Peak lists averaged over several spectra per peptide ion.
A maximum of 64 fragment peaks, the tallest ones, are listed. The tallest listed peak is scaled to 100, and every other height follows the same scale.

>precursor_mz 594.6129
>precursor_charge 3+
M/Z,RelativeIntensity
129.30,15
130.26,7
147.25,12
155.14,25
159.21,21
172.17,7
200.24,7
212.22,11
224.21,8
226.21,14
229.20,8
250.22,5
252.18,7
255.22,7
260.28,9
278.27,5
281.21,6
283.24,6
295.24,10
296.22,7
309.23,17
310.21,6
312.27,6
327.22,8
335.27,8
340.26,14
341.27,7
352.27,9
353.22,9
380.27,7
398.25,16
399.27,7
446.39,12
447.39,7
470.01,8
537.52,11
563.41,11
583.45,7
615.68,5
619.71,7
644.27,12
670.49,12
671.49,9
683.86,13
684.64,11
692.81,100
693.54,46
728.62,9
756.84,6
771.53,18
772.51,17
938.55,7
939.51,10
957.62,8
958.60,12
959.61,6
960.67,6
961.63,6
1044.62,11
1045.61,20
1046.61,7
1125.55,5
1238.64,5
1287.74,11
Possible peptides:
1. DGPGAPGGQ[Deamidated]SWTSHWLK, 99%
Chemical formula: C80H112N22O25
Monoisotopic mass: 1780.8169 Da
Backbone bonds with an ion: 13 of 16
Order taken from the database: D1-G2, G7-Q9
Matched peaks:
m/z 147.25: y1
m/z 260.28: y2
m/z 446.39: y3
m/z 583.45: y4
m/z 670.49: y5
m/z 771.53: y6
m/z 957.62: y7
m/z 1044.62: y8
m/z 1287.74: y11
m/z 644.27: y11^2+
m/z 692.81: y12^2+
m/z 728.62: y13^2+
m/z 756.84: y14^2+
m/z 537.52: y15^3+
m/z 327.22: b4
m/z 398.25: b5
m/z 129.30: y1-H2O
m/z 939.51: y7-H2O
m/z 155.14: b2-H2O
m/z 252.18: b3-H2O
m/z 309.23: b4-H2O
m/z 380.27: b5-H2O
m/z 159.21: imm. W

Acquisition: Sample from Zea mays. Note that fragmentation was by HCD. Low-resolution MS/MS; allow 0.5 m/z on fragment masses.